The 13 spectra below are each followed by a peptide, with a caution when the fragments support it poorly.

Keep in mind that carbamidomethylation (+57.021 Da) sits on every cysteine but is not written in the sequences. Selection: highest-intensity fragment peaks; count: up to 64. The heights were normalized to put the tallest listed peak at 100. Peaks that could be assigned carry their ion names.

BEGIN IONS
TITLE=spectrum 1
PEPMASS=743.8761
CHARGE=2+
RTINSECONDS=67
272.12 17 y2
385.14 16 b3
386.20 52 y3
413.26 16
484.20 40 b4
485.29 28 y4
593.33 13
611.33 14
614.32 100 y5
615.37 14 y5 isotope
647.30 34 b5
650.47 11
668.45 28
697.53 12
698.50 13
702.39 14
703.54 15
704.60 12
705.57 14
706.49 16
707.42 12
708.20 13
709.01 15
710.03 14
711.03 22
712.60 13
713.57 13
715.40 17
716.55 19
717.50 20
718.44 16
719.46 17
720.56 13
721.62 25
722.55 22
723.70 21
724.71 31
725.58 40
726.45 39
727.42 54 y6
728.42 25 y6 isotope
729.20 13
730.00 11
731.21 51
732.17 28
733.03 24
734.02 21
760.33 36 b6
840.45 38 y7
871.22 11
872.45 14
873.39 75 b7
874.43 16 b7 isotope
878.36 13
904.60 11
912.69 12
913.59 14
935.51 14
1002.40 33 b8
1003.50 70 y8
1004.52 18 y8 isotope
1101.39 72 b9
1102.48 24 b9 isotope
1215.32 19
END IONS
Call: [Delta:H(2)C(2)]-DNEVYLIEVNPR - 90%
PTMs: an acetaldehyde adduct on the N-terminus; Monoisotopic mass: 1485.7464 Da; Matched intensity: 48%; Stretches of unproven order: D1-E3, P11-R12

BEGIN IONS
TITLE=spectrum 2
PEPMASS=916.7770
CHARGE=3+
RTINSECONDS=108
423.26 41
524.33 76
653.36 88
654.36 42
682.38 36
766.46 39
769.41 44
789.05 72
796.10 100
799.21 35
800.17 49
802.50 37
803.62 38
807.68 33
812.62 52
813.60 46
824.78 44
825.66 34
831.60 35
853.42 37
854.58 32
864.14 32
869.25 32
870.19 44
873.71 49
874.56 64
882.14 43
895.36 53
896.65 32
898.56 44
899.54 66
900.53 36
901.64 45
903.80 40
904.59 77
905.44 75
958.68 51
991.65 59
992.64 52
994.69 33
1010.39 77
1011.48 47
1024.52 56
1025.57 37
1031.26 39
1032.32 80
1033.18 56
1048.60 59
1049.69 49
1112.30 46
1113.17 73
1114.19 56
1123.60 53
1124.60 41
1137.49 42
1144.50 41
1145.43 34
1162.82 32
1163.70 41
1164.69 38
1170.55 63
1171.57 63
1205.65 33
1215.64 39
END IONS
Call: unknown

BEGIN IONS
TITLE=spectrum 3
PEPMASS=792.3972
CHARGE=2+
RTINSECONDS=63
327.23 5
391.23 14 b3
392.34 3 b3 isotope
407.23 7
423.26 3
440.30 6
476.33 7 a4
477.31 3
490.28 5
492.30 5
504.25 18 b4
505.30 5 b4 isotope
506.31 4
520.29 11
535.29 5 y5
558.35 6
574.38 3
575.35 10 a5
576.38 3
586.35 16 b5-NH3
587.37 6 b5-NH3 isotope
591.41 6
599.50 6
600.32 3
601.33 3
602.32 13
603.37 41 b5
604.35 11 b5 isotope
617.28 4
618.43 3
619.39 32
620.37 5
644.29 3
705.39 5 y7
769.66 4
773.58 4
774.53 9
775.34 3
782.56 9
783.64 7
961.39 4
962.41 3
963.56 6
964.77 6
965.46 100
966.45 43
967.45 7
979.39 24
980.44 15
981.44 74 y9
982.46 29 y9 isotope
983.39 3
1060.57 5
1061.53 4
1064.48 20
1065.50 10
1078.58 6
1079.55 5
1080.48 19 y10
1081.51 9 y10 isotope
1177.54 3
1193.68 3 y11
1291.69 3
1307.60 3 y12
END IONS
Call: LYNIVP[Oxidation]YGIDESGK - 35% or other - 65%

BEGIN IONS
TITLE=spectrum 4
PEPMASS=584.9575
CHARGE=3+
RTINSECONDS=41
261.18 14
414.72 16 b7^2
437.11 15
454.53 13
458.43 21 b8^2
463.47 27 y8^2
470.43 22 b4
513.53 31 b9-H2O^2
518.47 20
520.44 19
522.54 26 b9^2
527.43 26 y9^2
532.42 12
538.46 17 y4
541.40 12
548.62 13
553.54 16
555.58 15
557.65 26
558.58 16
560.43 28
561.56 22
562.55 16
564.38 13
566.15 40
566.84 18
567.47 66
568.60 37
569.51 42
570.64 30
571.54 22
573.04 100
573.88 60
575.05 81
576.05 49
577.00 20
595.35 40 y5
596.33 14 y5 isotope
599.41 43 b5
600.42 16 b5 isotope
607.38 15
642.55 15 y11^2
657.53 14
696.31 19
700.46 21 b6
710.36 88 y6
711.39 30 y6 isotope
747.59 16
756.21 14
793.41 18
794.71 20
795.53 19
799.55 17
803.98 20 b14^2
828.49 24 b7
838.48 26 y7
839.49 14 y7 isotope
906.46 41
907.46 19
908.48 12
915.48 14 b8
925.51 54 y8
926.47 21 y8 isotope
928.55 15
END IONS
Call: LKDLETQSQDGTFE[Methyl]K - 85% or other - 15%
PTMs: methylation on E14; Monoisotopic mass: 1751.8578 Da; Matched intensity: 37%; Stretches of unproven order: L1-L4, T12-E14

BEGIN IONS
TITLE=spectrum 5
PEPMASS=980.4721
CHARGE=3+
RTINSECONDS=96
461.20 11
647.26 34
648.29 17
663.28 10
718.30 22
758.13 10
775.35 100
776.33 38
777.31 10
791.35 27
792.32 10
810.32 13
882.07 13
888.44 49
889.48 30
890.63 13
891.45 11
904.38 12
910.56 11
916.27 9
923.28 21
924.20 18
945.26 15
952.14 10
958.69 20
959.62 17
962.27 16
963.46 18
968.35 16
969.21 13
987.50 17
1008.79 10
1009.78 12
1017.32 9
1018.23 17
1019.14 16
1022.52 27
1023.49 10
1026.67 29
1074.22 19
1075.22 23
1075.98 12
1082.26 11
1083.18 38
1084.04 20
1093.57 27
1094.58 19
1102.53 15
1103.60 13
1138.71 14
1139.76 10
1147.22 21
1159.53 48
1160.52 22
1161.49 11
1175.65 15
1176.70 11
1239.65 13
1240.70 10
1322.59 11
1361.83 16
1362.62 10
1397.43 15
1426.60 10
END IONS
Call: unassigned

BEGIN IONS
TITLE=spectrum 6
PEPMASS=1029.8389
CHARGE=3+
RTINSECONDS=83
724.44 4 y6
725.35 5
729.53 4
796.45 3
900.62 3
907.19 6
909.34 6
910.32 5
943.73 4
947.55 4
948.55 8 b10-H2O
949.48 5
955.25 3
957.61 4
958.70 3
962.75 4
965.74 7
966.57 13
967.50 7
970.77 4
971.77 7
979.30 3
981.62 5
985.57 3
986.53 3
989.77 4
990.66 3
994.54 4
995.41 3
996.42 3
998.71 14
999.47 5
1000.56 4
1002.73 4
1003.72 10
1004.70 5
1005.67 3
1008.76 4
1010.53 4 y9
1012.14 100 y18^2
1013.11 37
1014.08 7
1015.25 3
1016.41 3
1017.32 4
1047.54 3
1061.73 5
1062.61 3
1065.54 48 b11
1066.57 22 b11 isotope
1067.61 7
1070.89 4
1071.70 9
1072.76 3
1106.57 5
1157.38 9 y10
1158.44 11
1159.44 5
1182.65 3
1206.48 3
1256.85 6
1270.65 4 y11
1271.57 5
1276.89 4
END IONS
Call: GHQVVASSSLVPNN[Deamidated]DPTLLFTNAGMNQFK - 20% or GHQVVASSSLVPNNDPTLLFTNAGMN[Deamidated]QFK - 20% or GHQVVASSSLVPN[Deamidated]NDPTLLFTNAGMNQFK - 15% or GHQVVASSSLVPNNDPTLLFTNAGMNQ[Deamidated]FK - 15% or other - 30%

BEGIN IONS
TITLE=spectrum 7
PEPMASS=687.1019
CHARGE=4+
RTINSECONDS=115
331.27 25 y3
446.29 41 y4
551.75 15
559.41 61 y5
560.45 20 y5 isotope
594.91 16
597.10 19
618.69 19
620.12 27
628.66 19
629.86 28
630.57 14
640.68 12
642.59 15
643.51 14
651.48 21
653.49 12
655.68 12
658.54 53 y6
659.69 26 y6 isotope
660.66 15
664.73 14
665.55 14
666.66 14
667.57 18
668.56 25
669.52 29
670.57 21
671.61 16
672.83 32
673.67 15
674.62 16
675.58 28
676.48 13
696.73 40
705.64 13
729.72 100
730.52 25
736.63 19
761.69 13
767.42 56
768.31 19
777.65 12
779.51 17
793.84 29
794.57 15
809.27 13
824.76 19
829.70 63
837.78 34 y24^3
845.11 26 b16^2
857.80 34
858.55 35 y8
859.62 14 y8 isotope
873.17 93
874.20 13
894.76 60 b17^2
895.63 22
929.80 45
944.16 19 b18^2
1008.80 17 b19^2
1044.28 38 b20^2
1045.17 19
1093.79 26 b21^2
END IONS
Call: FSPGYMAM[Oxidation]AHQLPIAGVVEAVIDGVR picked at isotope +1 - 30% or FSP[Oxidation]GYMAMAHQLPIAGVVEAVIDGVR picked at isotope +1 - 15% or FSPGYM[Oxidation]AMAHQLPIAGVVEAVIDGVR picked at isotope +1 - 15% or FSPGYMAMAHQLPVTGVVEAVIDGVR picked at isotope +1 - 10% or other - 30%

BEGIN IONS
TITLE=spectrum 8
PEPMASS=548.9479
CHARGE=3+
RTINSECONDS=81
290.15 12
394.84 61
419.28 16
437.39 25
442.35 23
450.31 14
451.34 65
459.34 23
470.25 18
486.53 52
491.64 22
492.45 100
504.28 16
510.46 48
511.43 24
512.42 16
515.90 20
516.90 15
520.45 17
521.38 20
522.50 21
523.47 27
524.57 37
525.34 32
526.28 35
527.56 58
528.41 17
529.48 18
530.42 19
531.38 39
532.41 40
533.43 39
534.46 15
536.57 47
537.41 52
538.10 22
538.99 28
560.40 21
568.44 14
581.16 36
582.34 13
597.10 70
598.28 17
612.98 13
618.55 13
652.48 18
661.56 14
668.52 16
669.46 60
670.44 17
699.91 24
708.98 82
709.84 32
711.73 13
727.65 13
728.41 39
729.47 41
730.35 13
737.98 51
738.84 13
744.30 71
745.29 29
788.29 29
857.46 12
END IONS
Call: no reliable match

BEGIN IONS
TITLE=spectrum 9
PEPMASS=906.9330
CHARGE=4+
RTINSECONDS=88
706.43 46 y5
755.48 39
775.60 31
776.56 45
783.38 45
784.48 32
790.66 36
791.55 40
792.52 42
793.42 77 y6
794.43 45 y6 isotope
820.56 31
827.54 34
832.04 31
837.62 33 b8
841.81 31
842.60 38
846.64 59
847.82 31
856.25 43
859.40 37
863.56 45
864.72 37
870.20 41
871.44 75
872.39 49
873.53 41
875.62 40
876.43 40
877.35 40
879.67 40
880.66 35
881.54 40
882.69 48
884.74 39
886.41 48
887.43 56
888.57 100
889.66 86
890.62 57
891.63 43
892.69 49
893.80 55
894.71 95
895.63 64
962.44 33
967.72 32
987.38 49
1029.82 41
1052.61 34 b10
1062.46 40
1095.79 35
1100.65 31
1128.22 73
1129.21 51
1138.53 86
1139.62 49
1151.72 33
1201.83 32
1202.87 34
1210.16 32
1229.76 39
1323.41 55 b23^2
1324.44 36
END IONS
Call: LEPVVSVLQSDPEQFEQLKEDYAWSQQM[Oxidation]QR picked at isotope +1 - 15% or LEPVVSVLQSDPEQFEQLKEDYAWSQ[Deamidated]QM[Oxidation]QR - 10% or LEPVVSVLQSDPEQFEQLKEDYAWSQQM[Oxidation]Q[Deamidated]R - 10% or LEPVVSVLQSDPEQFEQLKEDYAWSQQ[Deamidated]M[Oxidation]QR - 10% or other - 55%

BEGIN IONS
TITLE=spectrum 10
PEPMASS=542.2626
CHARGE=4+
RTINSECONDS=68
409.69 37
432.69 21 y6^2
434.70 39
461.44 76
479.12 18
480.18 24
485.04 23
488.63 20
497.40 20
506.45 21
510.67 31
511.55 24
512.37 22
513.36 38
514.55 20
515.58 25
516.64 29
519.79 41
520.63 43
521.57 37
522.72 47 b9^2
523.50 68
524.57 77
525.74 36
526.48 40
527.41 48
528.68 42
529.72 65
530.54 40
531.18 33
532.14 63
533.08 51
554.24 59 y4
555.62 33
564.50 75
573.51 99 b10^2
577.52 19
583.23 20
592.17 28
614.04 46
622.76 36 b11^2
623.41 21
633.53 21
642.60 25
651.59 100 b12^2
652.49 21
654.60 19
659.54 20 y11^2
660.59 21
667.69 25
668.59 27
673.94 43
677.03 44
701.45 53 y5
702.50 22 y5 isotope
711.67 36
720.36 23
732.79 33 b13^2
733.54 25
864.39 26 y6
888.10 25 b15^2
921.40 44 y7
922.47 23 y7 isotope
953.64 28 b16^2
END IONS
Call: TGEQFERPVTVGYM[Oxidation]YMLK picked at isotope +1 - 75% or TGEQFERPVTVGYMYM[Oxidation]LK picked at isotope +1 - 20%

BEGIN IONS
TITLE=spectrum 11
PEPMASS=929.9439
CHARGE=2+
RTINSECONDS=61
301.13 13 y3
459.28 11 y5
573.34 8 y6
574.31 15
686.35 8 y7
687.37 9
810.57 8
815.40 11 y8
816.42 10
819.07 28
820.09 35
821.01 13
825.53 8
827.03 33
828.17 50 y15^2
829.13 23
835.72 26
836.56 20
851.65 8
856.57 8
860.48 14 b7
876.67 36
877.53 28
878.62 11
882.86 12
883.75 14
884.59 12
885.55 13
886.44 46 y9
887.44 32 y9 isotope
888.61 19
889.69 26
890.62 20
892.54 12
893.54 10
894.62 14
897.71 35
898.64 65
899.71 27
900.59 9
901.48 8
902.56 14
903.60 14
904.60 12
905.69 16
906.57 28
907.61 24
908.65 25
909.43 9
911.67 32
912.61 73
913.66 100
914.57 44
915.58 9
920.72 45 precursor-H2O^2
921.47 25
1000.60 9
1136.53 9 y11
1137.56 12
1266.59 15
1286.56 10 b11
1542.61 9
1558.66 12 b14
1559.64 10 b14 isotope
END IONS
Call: GM[Oxidation]P[Oxidation]LYEHIAELNGTPGK - 60% or GM[Oxidation]PLYEH[Oxidation]IAELNGTPGK - 5% or other - 35%

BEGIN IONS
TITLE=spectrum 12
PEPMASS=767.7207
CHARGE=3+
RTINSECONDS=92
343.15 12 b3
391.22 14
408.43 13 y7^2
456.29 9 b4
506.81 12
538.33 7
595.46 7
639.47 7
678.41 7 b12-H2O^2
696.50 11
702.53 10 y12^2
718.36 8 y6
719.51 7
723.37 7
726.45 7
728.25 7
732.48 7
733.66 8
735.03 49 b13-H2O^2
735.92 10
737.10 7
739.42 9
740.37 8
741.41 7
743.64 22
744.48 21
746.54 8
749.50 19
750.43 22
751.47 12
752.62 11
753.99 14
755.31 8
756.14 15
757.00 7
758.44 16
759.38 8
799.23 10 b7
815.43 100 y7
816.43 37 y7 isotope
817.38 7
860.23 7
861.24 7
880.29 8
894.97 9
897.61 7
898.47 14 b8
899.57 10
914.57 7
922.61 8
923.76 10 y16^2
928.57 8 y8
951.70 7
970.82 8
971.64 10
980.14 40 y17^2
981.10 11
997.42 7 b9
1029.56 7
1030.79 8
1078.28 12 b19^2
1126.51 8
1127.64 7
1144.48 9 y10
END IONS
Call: [Acetyl]-NSVIDEVVVCDTIPLTDEIK - 85% or other - 15%
PTMs: acetylation on the N-terminus; Monoisotopic mass: 2300.1457 Da; Matched intensity: 43%; Stretches of unproven order: N1-V3, D5-V7, D11-T12, L15-I19

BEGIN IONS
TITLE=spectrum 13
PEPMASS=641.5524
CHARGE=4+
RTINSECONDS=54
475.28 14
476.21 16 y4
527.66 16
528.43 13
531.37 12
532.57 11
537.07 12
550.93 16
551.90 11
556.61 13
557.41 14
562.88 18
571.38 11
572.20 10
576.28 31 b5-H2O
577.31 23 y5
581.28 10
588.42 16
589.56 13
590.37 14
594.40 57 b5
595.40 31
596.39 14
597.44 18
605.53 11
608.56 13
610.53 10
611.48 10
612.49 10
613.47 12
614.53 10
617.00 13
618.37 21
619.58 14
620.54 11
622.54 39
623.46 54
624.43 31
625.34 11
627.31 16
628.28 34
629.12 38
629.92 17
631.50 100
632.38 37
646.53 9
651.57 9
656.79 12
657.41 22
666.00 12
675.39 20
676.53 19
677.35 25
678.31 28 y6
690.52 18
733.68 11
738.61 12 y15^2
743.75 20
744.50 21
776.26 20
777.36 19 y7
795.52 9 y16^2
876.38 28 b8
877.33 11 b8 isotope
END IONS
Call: VTETYPANPNGSPDGITAVTTEN[Deamidated]GR picked at isotope +1 - 50% or VTETYPANPN[Deamidated]GSPDGITAVTTENGR picked at isotope +1 - 15% or other - 35%

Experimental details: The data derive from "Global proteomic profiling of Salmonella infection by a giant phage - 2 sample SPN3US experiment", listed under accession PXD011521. Peptides were produced with trypsin as the protease. Measurements were performed with LTQ Orbitrap Velos as the instrument. Expect fragment mass errors of up to 0.5 m/z.